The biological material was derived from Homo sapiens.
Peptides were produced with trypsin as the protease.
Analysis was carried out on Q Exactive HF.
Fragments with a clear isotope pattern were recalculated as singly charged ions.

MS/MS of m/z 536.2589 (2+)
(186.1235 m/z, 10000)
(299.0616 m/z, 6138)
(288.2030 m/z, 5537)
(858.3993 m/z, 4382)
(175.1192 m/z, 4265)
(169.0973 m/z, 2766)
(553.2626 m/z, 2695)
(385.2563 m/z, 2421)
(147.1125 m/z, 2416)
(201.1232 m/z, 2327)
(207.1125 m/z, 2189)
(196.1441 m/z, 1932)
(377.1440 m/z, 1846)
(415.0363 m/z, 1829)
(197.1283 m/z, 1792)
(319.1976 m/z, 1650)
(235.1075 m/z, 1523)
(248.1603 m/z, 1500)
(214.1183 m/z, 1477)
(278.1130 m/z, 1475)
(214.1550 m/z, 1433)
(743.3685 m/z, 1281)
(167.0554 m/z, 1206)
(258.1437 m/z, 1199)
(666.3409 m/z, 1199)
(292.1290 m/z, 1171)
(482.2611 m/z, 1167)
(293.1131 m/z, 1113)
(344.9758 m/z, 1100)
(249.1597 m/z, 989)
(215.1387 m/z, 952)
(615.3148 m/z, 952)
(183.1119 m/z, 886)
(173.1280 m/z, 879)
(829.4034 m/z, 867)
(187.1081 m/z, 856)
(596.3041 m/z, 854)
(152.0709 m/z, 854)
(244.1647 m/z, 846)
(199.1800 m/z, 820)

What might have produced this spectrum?
NVDFNYATK, high, 99%

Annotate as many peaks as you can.
mz,ion
147.1125,y1
248.1603,y2
319.1976,y3
482.2611,y4
596.3041,y5
743.3685,y6
858.3993,y7
214.1183,b2
186.1235,a2
377.1440,internal DFN

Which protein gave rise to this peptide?
Ataxin-2-like protein (ATXN2L, Q8WWM7), residues 197 to 205.